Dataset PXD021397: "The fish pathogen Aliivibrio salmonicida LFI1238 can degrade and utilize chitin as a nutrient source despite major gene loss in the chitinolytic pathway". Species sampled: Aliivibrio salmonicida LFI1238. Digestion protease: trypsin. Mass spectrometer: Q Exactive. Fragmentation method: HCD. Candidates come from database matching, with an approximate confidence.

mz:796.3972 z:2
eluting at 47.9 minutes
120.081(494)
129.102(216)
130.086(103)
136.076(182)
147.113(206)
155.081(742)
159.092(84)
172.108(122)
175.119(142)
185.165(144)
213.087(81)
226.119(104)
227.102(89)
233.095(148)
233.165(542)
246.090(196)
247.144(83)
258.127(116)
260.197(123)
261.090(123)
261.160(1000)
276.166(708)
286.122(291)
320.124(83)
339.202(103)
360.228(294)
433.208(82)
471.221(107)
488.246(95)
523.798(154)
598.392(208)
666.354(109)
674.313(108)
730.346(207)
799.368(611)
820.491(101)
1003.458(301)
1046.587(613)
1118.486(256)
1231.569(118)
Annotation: {"y1": 147.113, "y2": 260.197, "y7": 820.491, "y9": 1046.587, "y9^2": 523.798, "y12^2": 666.354, "b2": 261.090, "y1-18": 129.102, "y1-17": 130.086, "a2": 233.095, "internal-PGM": 286.122, "internal-PESFNV": 674.313, "imm F": 120.081}
Putative peptide: MEPGMPESFNVLLK
Confidence in the match: good, 90%
Modified residues: none
Elemental formula: C71H114N16O21S2
Theoretical neutral mass: 1590.7786 Da
Error: +0.8 ppm
Matched intensity: 29%
Backbone bonds with an ion: 5 of 13
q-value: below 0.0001
Taxon: Aliivibrio salmonicida
Precursor neutral mass: 1590.780 Da